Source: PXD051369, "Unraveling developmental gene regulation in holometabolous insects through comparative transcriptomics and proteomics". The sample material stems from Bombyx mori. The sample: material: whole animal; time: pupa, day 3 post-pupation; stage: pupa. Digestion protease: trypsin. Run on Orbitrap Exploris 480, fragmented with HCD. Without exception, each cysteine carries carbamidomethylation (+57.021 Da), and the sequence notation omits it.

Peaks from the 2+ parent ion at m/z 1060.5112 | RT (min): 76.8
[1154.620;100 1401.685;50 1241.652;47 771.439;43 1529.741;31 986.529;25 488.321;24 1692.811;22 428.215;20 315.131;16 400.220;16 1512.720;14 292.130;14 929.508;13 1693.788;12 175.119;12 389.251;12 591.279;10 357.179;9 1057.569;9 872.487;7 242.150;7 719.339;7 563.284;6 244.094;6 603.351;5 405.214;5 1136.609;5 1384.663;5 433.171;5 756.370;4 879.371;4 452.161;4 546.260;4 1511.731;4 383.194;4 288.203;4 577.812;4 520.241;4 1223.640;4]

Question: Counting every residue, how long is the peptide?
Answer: 21 residues.

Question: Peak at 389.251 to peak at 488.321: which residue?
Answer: The distance between the peaks is 99.070, which fits the residue mass of valine (V), 99.068.

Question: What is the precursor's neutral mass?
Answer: Using (m/z − 1.00728) × 2, the mass is 2119.008 Da.

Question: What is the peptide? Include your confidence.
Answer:
1. ADAGLYQCSPAGGTPADVTLR (99%)

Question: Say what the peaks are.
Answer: 175.12 = y1, 242.15 = AGL internal, 244.09 = DAG internal, 288.20 = y2, 292.13 = YQ internal, 315.13 = b4, 357.18 = DAGL internal, 383.19 = PADV internal, 389.25 = y3, 400.22 = a5, 405.21 = LYQ internal, 428.22 = b5, 452.16 = YQC internal, 488.32 = y4, 563.28 = a6, 577.81 = y12^2+, 591.28 = b6, 603.35 = y5, 719.34 = b7, 756.37 = y15-H2O^2+, 771.44 = y7, 872.49 = y8, 879.37 = b8, 929.51 = y9, 986.53 = y10, 1057.57 = y11, 1136.61 = y12-H2O, 1154.62 = y12, 1223.64 = y13-H2O, 1241.65 = y13, 1384.66 = y14-NH3, 1401.69 = y14, 1511.73 = y15-H2O, 1512.72 = y15-NH3, 1529.74 = y15, 1692.81 = y16

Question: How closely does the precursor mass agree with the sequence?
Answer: With a calculated m/z of 1060.5075, the error comes to +3.5 ppm.